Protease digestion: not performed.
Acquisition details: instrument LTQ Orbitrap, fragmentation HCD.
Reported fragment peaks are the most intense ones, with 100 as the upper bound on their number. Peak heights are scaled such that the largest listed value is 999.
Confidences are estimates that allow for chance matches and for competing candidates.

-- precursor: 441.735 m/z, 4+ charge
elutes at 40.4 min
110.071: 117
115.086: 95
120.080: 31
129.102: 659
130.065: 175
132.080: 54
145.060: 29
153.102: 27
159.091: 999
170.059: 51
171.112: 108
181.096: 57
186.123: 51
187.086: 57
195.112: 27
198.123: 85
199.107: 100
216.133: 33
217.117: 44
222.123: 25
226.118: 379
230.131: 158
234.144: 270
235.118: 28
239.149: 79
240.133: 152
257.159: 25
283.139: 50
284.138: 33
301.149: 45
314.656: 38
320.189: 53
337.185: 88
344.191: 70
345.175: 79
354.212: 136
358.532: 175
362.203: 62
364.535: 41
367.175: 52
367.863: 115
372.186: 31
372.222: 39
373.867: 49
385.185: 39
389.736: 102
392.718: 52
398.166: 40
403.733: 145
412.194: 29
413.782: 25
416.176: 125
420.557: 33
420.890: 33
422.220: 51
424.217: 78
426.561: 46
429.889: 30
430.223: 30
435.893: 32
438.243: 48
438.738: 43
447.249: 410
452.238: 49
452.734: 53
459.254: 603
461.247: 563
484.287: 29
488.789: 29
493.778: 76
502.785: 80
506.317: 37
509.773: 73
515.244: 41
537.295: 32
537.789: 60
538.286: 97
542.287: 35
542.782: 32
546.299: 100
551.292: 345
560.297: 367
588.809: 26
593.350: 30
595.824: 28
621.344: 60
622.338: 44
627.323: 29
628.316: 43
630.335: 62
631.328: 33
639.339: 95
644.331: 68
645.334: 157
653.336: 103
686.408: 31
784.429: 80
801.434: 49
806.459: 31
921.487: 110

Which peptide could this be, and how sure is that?
DGKDVLRHPTWPQKS
Match confidence: 99%

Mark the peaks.
110.07 imm. H, 145.06 a2, 159.09 imm. W, 171.11 int. PT-CO, 181.10 int. PT-H2O, 186.12 int. GK, 198.12 int. PQ-CO, 199.11 int. PT, 216.13 y2-H2O, 217.12 y2-NH3, 226.12 int. PQ, 230.13 y4++, 234.14 y2, 235.12 int. HP, 257.16 int. QK, 283.14 b3-H2O, 284.14 int. WP, 301.15 b3, 314.66 y5-NH3++, 344.19 y3-H2O, 345.18 y3-NH3, 354.21 int. PQK, 362.20 y3, 367.18 int. PTW-H2O, 373.87 b10+++, 385.19 int. PTW, 392.72 b7++, 398.17 b4-H2O, 412.19 int. WPQ, 416.18 b4, 422.22 y7++, 435.89 b11+++, 452.24 b8-H2O++, 452.73 b8-NH3++, 459.25 y4, 461.25 b8++, 484.29 int. DVLR, 506.32 int. VLRH, 509.77 b9++, 515.24 b5, 551.29 b10-H2O++, 560.30 b10++, 627.32 y5-H2O, 644.33 b11-H2O++, 645.33 y5, 653.34 b11++, 784.43 b7, 921.49 b8

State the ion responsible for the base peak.
m/z 159.091 is due to imm. W, that is, the immonium ion of tryptophan.

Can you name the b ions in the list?
b3, b4, b5, b7, b8, b9, b10 and b11.

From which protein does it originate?
Collagen alpha-1(XVIII) chain (COL18A1, P39060), residues 1675 to 1689.